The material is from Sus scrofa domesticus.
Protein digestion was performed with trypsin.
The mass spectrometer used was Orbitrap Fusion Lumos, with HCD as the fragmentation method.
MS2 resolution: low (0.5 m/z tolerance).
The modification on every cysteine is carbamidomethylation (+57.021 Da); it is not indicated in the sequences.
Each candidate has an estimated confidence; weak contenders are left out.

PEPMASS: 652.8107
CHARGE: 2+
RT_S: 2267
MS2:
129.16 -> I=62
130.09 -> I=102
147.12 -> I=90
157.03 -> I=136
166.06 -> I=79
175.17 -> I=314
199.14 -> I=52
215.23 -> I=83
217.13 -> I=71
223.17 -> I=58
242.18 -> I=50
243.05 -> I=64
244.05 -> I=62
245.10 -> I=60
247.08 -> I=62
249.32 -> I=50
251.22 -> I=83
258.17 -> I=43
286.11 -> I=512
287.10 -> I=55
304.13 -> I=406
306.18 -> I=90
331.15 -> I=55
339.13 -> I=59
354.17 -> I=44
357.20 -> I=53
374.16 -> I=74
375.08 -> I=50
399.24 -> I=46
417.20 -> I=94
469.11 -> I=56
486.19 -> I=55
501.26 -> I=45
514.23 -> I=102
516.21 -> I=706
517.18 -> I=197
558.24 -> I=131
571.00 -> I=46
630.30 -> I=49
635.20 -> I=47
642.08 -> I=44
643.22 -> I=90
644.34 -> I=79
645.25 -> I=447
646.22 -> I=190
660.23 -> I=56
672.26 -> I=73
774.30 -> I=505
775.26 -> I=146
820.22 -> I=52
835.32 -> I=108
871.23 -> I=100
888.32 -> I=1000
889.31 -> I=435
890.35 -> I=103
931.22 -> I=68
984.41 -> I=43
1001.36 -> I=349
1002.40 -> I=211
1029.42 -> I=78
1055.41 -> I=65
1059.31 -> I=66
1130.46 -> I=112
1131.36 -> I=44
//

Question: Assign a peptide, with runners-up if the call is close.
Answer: SSELNEEPLMR
Assignment confidence: 0.99

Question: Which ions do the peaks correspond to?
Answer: 306.18 y2 | 516.21 y4 | 645.25 y5 | 774.30 y6 | 888.32 y7 | 1001.36 y8 | 501.26 y8++ | 304.13 b3 | 417.20 b4 | 660.23 b6 | 871.23 y7-NH3 | 984.41 y8-NH3 | 286.11 b3-H2O | 399.24 b4-H2O | 514.23 b5-NH3 | 642.08 b6-H2O | 643.22 b6-NH3 | 147.12 a2 | 157.03 b2-H2O or y1-H2O | 175.17 y1 or b2 | 1130.46 y9 or b10 | 517.18 y4 isotope | 646.22 y5 isotope | 775.26 y6 isotope | 889.31 y7 isotope | 1002.40 y8 isotope

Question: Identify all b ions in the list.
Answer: b3, b4 and b6.